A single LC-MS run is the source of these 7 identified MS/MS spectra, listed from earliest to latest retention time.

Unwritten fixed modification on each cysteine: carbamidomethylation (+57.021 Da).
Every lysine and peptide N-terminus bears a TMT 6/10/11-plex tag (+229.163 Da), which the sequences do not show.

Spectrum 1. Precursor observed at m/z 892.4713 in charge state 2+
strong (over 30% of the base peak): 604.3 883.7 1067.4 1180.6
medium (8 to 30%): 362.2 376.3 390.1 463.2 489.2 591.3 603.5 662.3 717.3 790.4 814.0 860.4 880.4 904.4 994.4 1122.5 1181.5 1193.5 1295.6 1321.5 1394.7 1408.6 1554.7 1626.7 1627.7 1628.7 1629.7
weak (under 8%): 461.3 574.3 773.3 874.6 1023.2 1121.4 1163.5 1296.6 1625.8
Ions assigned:
376.3 → y1
463.2 → y2
591.3 → y3
662.3 → y4
790.4 → y5
904.4 → y6
1067.4 → y7
1180.6 → y8
1295.6 → y9
1394.7 → y10
390.1 → b1
489.2 → b2
604.3 → b3
717.3 → b4
880.4 → b5
994.4 → b6
1122.5 → b7
1193.5 → b8
1321.5 → b9
1408.6 → b10
574.3 → y3-NH3
773.3 → y5-NH3
1163.5 → y8-NH3
362.2 → a1
461.3 → a2
883.7 → prec-H2O^2
1181.5 → y8 isotope
1296.6 → y9 isotope
Top hit: CVDLYNQAQSK
Estimated confidence: confident, 99%
Molecular formula: C71[13C]8H128N18[15N]2O24S; Theoretical neutral mass: 1782.9340 Da; Precursor mass error: -3.3 ppm; Bonds covered: 10 of 10; Protein's organism: Homo sapiens

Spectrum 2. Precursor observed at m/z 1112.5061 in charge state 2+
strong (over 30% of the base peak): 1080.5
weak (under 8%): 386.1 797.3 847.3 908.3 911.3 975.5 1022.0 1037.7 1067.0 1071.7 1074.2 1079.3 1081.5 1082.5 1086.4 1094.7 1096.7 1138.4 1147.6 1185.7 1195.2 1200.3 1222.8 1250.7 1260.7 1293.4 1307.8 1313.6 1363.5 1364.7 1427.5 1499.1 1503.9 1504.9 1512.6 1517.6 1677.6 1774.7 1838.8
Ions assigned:
797.3 → y8
1313.6 → y13
1517.6 → y15
911.3 → b6
1427.5 → b11
1838.8 → b15
Top hit: GM(+15.99)LCGFGAVCEPNAEGPGR
Estimated confidence: fairly confident, 90%
Molecular formula: C89[13C]4H147N26[15N]O30S3; Theoretical neutral mass: 2223.0074 Da; Precursor mass error: -4.4 ppm; Bonds covered: 4 of 18; Protein's organism: Homo sapiens

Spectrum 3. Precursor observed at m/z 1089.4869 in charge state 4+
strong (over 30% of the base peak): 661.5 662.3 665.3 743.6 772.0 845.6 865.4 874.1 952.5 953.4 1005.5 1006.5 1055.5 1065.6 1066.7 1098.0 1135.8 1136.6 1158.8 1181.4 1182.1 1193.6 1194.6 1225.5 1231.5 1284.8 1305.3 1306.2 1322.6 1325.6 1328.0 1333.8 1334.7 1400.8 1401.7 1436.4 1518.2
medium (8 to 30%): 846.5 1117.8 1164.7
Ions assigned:
665.3 → y3
865.4 → y5
952.5 → y6
1065.6 → y7
1136.6 → y8
1193.6 → y9
1098.0 → y17^2
1305.3 → y21^2
1333.8 → y22^2
1117.8 → y28^3
1005.5 → b6
743.6 → b10^2
772.0 → b11^2
845.6 → b12^2
874.1 → b13^2
1181.4 → b19^2
1322.6 → y10 or b9
953.4 → y6 isotope
1194.6 → y9 isotope
Top hit: RCDLCAPGYYGFGPTGCQACQCSHEGALSSLCEK
Estimated confidence: fairly confident, 90%
Molecular formula: C175[13C]8H282N50[15N]2O59S6; Theoretical neutral mass: 4353.9198 Da; Precursor mass error: -0.3 ppm; Bonds covered: 13 of 33; Protein's organism: Homo sapiens

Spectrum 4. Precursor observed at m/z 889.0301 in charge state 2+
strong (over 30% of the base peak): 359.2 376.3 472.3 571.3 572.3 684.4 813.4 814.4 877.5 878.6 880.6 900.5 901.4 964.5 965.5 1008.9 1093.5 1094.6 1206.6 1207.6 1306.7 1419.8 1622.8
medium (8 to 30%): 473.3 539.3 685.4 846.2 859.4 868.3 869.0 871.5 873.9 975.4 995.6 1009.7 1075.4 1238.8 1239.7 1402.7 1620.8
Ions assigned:
376.3 → y1
539.3 → y2
877.5 → y5
964.5 → y6
1093.5 → y7
1206.6 → y8
359.2 → b1
472.3 → b2
571.3 → b3
684.4 → b4
813.4 → b5
900.5 → b6
1238.8 → b9
473.3 → b2 isotope
Top hit: ELVIESPLQYK
Estimated confidence: confident, 99%
Molecular formula: C77[13C]8H139N15[15N]2O23; Theoretical neutral mass: 1776.0439 Da; Precursor mass error: +1.0 ppm; Bonds covered: 8 of 10

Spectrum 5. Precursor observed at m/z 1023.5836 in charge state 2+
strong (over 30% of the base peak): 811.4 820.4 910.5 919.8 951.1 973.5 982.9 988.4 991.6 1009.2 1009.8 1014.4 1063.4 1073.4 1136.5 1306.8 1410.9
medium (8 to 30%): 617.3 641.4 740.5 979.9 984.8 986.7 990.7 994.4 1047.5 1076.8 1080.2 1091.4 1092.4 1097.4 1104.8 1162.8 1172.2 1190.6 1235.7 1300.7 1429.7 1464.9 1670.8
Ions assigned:
617.3 → y3
973.5 → y6
1136.5 → y7
1235.7 → y8
1306.8 → y9
641.4 → b4
740.5 → b5
811.4 → b6
910.5 → b7
1073.4 → b8
1300.7 → b10
1429.7 → b11
1670.8 → b13
1014.4 → prec-H2O^2
Top hit: GPQEVAVYVQELQK
Estimated confidence: confident, 99%
Molecular formula: C87[13C]8H154N20[15N]2O27; Theoretical neutral mass: 2045.1563 Da; Precursor mass error: -1.8 ppm; Bonds covered: 8 of 13; Protein's organism: Homo sapiens

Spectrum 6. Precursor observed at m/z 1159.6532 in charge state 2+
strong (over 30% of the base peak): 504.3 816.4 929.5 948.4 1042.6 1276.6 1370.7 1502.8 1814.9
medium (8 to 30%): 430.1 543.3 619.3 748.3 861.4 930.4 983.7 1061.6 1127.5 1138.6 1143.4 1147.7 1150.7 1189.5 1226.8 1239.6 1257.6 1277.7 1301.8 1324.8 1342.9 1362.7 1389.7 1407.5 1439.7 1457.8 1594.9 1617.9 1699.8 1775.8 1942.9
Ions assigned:
504.3 → y2
619.3 → y3
748.3 → y4
861.4 → y5
948.4 → y6
1061.6 → y7
1189.5 → y8
1276.6 → y9
1389.7 → y10
1502.8 → y11
1617.9 → y12
1775.8 → y14
430.1 → b2
543.3 → b3
816.4 → b6
929.5 → b7
1042.6 → b8
1257.6 → b10
1370.7 → b11
1457.8 → b12
1699.8 → b14
1814.9 → b15
1942.9 → b16
1239.6 → b10-H2O
1439.7 → b12-H2O
1150.7 → prec-H2O^2
1277.7 → y9 isotope
Top hit: AELGTDLLSQLSLEDQK
Estimated confidence: fairly confident, 90%
Molecular formula: C95[13C]8H174N22[15N]2O35; Theoretical neutral mass: 2317.2783 Da; Precursor mass error: +5.9 ppm; Bonds covered: 14 of 16; Protein's organism: Homo sapiens

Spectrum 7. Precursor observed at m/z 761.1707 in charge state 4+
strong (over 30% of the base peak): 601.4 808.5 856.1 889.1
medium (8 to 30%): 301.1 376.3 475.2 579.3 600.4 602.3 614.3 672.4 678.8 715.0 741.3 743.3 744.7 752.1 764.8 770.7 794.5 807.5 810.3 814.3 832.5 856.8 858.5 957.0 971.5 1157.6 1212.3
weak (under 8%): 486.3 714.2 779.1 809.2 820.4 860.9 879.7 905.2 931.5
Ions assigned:
376.3 → y1
601.4 → y3
301.1 → y3^2
714.2 → y4
715.0 → y11^2
779.1 → y12^2
858.5 → b6
971.5 → b7
1157.6 → b8
579.3 → b8^2
743.3 → b11^2
807.5 → b12^2
856.1 → b13^2
1212.3 → b20-H2O^2
602.3 → y3 isotope
Top hit: GELESILWQAEQPVSQTTTLPQK
Estimated confidence: fairly confident, 90%
Molecular formula: C130[13C]8H223N31[15N]2O43; Theoretical neutral mass: 3040.6487 Da; Precursor mass error: +1.7 ppm; Bonds covered: 9 of 22; Protein's organism: Homo sapiens

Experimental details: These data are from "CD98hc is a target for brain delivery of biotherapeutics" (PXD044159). The sample was sourced from Homo sapiens. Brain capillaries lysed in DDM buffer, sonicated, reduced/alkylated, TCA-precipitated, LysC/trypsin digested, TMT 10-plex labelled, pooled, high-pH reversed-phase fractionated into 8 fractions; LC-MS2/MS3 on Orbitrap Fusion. Digestion protease: trypsin. Instrument and fragmentation method: Orbitrap Fusion, CID. Fragments were measured at unit resolution, so match them within 0.5 m/z.